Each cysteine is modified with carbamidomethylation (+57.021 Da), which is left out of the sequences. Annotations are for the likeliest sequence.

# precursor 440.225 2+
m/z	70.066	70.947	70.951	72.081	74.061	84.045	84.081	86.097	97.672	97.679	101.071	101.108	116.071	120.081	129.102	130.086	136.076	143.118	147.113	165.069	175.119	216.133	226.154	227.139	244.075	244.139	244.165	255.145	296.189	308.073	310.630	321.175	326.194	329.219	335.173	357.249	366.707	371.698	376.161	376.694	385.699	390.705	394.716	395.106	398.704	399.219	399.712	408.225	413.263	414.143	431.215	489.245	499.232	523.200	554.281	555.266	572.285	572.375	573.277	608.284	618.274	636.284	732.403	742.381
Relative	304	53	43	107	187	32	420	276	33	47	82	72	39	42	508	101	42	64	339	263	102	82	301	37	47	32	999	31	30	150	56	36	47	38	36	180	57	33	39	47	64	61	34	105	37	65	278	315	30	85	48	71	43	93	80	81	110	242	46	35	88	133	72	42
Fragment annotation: 244.165 [y2]; 129.102 [y1-18]; 84.081 [immonium K-17]; 147.113 [y1]; 408.225 [precursor-64^2]; 70.066 [immonium P]; 226.154 [y2-18]; 86.097 [immonium L/I]; 572.375 [y5]; 357.249 [y3]; 308.073 [b2]; 636.284 [b5]; 572.285 [b5-64]; 395.106 [b3]; 130.086 [y1-17]; 523.200 [b4]; 618.274 [b5-18]; 216.133 [int. SK]; 101.108 [immonium K]; 732.403 [y6]; 489.245 [int. CSKL]; 366.707 [y6^2]; 431.215 [precursor-18^2]; 244.075 [b2-64]; 376.161 [int. CSK]; 329.219 [int. SKL]; 227.139 [y2-17]
What it could be:
- M[+15.9949]CSKLPK - 0.99
Mods: oxidation on M1; Formula: C36H66N10O11S2; Taxon: Homo sapiens; Measured neutral mass: 878.435 Da; Residues whose order the peaks leave open: none

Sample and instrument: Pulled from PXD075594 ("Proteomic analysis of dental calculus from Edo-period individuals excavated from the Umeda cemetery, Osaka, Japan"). The biological material was derived from Homo sapiens. Proteins were proteolysed with trypsin. Note that the data were acquired on Q Exactive Plus with HCD fragmentation.